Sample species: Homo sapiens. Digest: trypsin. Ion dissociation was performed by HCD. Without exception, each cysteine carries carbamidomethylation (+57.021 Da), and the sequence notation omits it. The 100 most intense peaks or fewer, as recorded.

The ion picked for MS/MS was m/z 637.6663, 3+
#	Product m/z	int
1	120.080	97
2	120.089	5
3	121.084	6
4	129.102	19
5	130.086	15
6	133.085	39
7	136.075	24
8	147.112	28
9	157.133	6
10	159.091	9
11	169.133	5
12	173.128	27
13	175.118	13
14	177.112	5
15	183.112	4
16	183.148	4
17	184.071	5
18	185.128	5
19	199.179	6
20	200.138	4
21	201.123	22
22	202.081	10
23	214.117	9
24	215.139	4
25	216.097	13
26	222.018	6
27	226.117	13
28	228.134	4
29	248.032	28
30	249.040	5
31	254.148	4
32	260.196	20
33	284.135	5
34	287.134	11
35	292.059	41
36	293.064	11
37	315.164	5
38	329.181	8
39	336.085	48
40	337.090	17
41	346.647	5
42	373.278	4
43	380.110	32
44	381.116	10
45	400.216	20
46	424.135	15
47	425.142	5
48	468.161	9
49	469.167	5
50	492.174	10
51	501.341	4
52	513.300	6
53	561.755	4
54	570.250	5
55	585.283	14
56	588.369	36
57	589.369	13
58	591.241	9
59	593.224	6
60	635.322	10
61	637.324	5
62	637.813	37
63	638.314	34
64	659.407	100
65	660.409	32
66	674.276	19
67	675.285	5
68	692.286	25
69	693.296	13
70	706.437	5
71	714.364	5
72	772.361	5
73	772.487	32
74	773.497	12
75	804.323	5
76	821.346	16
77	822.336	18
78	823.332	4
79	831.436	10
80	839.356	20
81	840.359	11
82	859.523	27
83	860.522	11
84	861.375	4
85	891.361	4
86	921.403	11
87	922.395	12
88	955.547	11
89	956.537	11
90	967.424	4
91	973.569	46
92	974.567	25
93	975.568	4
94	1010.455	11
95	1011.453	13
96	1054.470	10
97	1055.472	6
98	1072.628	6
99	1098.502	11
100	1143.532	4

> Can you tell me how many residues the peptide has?
Residue count: 17.

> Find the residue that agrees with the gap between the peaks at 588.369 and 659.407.
Delta = 71.038; match: alanine (A) (residue mass 71.037).

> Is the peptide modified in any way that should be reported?
Affirmative: oxidation on M3.

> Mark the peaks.
  120.08 imm(F)
  121.08 imm(F) isotope
  129.10 y1-H2O
  130.09 y1-NH3
  147.11 y1
  157.13 LA-CO internal
  173.13 a2
  183.11 b2-H2O
  184.07 NS-H2O internal
  185.13 LA internal
  201.12 b2
  202.08 NS internal
  214.12 VN internal
  216.10 NT internal
  260.20 y2
  287.13 ASQ internal
  315.16 NSL internal
  329.18 SQI internal
  373.28 y3
  400.22 LASQ internal
  492.17 TM(ox)EN internal
  501.34 y4
  588.37 y5
  589.37 y5 isotope
  591.24 b5
  659.41 y6
  660.41 y6 isotope
  674.28 b6-H2O
  675.29 b6-H2O isotope
  692.29 b6
  693.30 b6 isotope
  772.49 y7
  773.50 y7 isotope
  821.35 b7-H2O
  822.34 b7-NH3
  823.33 b7-NH3 isotope
  839.36 b7
  840.36 b7 isotope
  859.52 y8
  860.52 y8 isotope
  921.40 b8-NH3
  955.55 y9-H2O
  956.54 y9-NH3
  973.57 y9
  974.57 y9 isotope
  975.57 y9 2nd isotope
  1072.63 y10

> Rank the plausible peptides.
VTM(ox)ENTFVNSLASQIIK
P(correct): 99%
Runners-up: none found

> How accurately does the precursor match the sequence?
By calculation the m/z is 637.6679, which means an error of -2.5 ppm.

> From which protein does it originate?
HEAT repeat-containing protein 1 (HEATR1, Q9H583), residues 272 to 288.

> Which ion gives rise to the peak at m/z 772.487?
The signal at m/z 772.487 is annotated y7: the last 7 residues (LASQIIK), charge 1+.